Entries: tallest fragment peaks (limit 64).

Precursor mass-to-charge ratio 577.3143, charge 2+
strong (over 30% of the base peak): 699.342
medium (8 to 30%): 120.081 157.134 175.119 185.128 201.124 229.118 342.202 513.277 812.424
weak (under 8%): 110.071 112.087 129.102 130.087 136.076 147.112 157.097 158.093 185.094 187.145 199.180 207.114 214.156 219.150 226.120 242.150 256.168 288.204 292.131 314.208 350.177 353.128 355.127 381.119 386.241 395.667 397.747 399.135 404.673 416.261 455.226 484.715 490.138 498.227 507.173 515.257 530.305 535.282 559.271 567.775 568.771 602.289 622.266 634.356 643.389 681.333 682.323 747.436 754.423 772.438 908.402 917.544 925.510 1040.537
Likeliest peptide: IDIIPSPQDR 0.50; LDIIPSPQDR 0.50
Measured neutral mass: 1152.614 Da
Ions assigned (first sequence):
y6: 699.34
b2: 229.12
y1: 175.12
b3: 342.20
y7: 812.42
a2: 201.12
y4: 515.26
y4-NH3: 498.23
y5: 602.29
y8: 925.51
y6-H2O: 681.33
y6²⁺: 350.18
imm. R-NH3: 112.09
y1-NH3: 158.09
a3: 314.21
y9: 1040.54
int PS-CO: 157.10
int PS: 185.09
int PQ: 226.12

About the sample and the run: This one is from Oryctolagus cuniculus. Conditions of this sample: material: brain-derived extracellular vesicles. Proteolysis was carried out with trypsin. The experiment used Orbitrap Exploris 240 as its mass spectrometer.